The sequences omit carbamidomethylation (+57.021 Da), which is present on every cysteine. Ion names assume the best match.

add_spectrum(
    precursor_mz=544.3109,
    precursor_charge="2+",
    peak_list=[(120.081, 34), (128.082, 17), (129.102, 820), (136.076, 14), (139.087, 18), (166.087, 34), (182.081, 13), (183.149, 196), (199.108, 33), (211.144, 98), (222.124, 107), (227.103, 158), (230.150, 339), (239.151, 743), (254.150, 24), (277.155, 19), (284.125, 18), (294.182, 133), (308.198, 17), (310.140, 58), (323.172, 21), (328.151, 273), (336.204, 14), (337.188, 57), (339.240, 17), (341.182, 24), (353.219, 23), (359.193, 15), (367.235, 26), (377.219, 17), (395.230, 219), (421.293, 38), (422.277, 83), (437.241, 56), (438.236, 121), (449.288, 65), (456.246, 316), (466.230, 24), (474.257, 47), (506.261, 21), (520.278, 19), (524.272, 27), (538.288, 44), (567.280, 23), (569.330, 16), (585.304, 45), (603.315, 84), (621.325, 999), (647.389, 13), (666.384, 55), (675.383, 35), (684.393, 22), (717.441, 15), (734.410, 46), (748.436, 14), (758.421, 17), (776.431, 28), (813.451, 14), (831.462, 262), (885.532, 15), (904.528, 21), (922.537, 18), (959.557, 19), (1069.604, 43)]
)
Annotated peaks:
  166.09 y1 +F
  294.18 y2 +K
  395.23 y3 +T
  524.27 y4 +E
  621.33 y5 +P
  734.41 y6 +I
  831.46 y7 +P
  959.56 y8 +K
  922.54 b8
  277.16 y2-17
  377.22 y3-18
  506.26 y4-18
  603.32 y5-18
  359.19 y6-17(2+)
  813.45 y7-18
  239.15 b2-18
  336.20 b3-18
  337.19 b3-17
  449.29 b4-18
  675.38 b6-18
  776.43 b7-18
  904.53 b8-18
  183.15 internal PI-28
  199.11 internal PE-28
  211.14 internal PI
  227.10 internal PE
  230.15 internal TK
  308.20 internal PIP
  310.14 internal PET-18
  328.15 internal PET
  339.24 internal KPI
  437.24 internal PIPE
  456.25 internal PETK
  538.29 internal PIPET
  666.38 internal PIPETK
  120.08 F immonium
Candidate peptides:
  QKPIPETKF: 0.99
Elemental formula: C51H82N12O14 | Theoretical neutral mass: 1086.6073 Da | Precursor error: -0.1 ppm | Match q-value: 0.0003 | Organism: Caenorhabditis elegans | Measured neutral mass: 1086.607 Da | Stretches of unproven order: none

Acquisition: Sample origin: Caenorhabditis elegans. Sample conditions: strain: syp-4::ha(ie29); gfp::cosa-1(meIs8); genotype: HA-tagged SYP-4, GFP-tagged COSA-1; material: meiotic nuclei from germline; time: young adult (48 hours after L1); medium: peptone-enriched nematode growth medium with E. coli OP50; treatment: bait: anti-HA antibody (SYP-4::HA); extract: anti-HA immunoprecipitation, in-gel digestion. Proteins were cut into peptides with chymotrypsin.